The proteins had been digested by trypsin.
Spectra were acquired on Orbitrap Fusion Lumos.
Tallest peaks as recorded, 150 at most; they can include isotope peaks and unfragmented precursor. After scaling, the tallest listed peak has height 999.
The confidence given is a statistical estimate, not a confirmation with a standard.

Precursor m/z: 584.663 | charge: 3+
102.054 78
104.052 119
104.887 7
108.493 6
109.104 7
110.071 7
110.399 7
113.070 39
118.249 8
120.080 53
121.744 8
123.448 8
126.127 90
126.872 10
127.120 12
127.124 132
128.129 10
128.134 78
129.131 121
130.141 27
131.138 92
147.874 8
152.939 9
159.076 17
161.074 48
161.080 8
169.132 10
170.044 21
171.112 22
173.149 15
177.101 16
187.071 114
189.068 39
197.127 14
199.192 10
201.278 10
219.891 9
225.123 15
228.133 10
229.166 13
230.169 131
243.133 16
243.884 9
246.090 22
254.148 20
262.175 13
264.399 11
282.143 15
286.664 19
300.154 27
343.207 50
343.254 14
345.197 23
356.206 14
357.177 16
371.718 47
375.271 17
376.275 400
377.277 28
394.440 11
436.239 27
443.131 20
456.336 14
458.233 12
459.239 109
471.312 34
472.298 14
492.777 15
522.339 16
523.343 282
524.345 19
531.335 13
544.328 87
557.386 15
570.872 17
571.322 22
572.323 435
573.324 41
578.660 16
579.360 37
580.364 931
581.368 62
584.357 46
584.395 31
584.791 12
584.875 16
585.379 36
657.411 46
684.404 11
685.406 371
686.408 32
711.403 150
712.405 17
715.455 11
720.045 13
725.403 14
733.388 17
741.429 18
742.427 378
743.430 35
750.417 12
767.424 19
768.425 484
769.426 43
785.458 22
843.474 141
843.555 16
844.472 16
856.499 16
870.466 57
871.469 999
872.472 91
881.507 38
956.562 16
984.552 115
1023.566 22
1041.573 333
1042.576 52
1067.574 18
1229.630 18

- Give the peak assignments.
  y1+ +K[TMT6plex] (376.275), y2+ +F (523.343), y2++ (262.175), y3+ +G (580.364), y4+ +M (711.403), y4++ (356.206), y5+ +G (768.425), y6+ +L (881.507), y8+ +GE (1067.574), b1+ +[TMT6plex]-D (345.197), b2+ +N (459.239), b3+ +L (572.323), b4+ +L (685.406), b5+ +G (742.427), b6+ +E (871.469), b7+ +L (984.552), b8+ +G (1041.573), b10+ +MG (1229.630), b5-NH3+ (725.403), b8-H2O+ (1023.566), a3+ (544.328), a4+ (657.411), a6+ (843.474), a7+ (956.562), precursor-H2O+++ (578.660), int(GE-CO) (159.076), int(GM-CO) (161.074), int(LG) (171.112), int(GE) (187.071), int(GM) (189.068), int(EL-H2O) (225.123), int(NL) (228.133), int(EL) (243.133), int(GMG) (246.090), int(LGE-H2O) (282.143), int(LGE) (300.154), int(GELG) (357.177), immonium E (102.054), immonium M (104.052), immonium F (120.080), intact tag (230.169), tag reporter (126.127), tag reporter (127.120), tag reporter (127.124), tag reporter (128.129), tag reporter (128.134), tag reporter (129.131), tag reporter (130.141), tag reporter (131.138), y1+ isotope (377.277), y2+ isotope (524.345), b3+ isotope (573.324), y3+ isotope (581.368), b4+ isotope (686.408), y4+ isotope (712.405), b5+ isotope (743.430), y5+ isotope (769.426), a6+ isotope (844.472), b6+ isotope (872.472), b8+ isotope (1042.576)

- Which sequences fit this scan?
  [TMT6plex]-DNLLGELGMGFK[TMT6plex]
Probability: 99%

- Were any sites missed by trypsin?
  Missed sites: 0.

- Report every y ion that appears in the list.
  y1, y2, y3, y4, y5, y6 and y8.